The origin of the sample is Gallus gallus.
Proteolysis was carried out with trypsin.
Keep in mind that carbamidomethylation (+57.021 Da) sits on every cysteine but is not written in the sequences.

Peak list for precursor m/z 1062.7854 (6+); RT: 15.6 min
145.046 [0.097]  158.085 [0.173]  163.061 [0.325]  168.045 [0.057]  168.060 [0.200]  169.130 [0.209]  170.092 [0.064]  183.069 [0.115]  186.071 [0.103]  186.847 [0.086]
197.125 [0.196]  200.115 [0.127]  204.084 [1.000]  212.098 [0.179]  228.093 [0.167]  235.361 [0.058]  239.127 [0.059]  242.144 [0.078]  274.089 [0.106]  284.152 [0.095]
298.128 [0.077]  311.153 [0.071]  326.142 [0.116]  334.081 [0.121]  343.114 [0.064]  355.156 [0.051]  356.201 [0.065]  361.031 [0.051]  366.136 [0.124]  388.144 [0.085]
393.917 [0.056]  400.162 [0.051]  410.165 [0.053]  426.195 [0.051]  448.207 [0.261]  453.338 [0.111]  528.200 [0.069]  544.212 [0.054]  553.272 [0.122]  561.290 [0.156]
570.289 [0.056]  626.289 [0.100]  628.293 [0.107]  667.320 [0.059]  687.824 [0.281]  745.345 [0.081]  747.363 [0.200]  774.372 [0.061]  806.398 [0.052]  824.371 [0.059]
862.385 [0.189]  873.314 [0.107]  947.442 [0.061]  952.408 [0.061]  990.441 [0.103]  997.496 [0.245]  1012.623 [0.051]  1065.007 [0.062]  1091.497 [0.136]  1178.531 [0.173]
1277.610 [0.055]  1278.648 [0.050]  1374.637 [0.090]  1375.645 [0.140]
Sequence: unassigned